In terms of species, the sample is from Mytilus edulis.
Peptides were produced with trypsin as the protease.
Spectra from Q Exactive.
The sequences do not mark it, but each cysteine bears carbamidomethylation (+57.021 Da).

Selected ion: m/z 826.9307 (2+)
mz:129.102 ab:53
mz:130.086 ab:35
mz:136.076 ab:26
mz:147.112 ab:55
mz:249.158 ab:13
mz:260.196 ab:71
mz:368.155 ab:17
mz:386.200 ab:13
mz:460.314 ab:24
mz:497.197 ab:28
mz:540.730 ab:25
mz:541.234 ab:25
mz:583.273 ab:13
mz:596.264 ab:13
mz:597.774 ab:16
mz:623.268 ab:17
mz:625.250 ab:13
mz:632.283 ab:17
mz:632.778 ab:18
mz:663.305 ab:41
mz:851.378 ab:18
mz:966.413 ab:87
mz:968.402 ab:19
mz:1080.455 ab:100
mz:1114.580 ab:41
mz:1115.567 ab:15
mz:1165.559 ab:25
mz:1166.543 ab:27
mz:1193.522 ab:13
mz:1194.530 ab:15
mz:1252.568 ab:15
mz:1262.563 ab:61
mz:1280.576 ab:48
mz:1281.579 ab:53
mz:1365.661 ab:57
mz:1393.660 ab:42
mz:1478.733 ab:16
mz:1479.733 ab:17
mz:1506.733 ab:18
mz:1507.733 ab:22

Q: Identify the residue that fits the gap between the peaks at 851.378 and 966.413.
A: A gap of 115.035 fits aspartate (D), residue mass 115.027.

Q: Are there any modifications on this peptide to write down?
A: No.

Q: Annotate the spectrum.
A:
* 129.102 = y1-H2O
* 130.086 = y1-NH3
* 136.076 = imm Y
* 147.112 = y1
* 249.158 = a2
* 260.196 = y2
* 460.314 = y4
* 540.730 = b9++
* 541.234 = b9++ iso1
* 632.283 = b11-NH3++
* 663.305 = b5
* 851.378 = b7
* 966.413 = b8
* 1080.455 = b9
* 1193.522 = b10
* 1194.530 = b10 iso1
* 1252.568 = a11
* 1262.563 = b11-H2O
* 1280.576 = b11
* 1281.579 = b11 iso1
* 1365.661 = a12
* 1393.660 = b12
* 1506.733 = b13
* 1507.733 = b13 iso1

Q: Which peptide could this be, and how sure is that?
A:
1) IYRDDSTDNISILK (0.99)

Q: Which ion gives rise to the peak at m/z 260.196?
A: Peak at m/z 260.196, assigned y2: the last 2 residues (LK), charge 1+.